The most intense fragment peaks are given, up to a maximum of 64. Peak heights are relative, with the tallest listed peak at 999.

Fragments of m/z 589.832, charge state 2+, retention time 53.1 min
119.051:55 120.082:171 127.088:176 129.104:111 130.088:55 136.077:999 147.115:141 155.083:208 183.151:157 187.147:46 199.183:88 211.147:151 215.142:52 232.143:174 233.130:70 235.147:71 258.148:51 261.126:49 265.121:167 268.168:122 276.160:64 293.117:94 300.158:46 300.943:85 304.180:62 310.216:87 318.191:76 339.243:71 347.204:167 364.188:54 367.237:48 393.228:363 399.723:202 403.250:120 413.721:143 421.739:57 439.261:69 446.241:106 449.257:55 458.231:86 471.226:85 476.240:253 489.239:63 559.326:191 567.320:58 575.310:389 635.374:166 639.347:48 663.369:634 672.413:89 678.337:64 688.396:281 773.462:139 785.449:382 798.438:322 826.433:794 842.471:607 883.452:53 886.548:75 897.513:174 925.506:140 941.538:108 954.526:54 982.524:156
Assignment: EYLTILVN(+0.98)GR - 90%
PTMs: deamidation on N8
Calculated monoisotopic mass: 1177.6343 Da
Explained intensity: 20%
Observed mass: 1177.649 Da
Residues the ladder does not order: E1-Y2, V7-N8, G9-R10
Annotation:
| m/z | ion |
|---|---|
| 136.077 | imm(Y) |
| 232.143 | y_2 |
| 265.121 | a_2 |
| 293.117 | b_2 |
| 446.241 | y_4 |
| 489.239 | b_4-H2O |
| 559.326 | y_5 |
| 672.413 | y_6 |
| 773.462 | y_7 |
| 886.548 | y_8 |

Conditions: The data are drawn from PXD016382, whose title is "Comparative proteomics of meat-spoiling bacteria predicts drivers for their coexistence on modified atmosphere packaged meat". The protease used was trypsin. Precursors were fragmented using HCD; instrument: Q Exactive HF-X.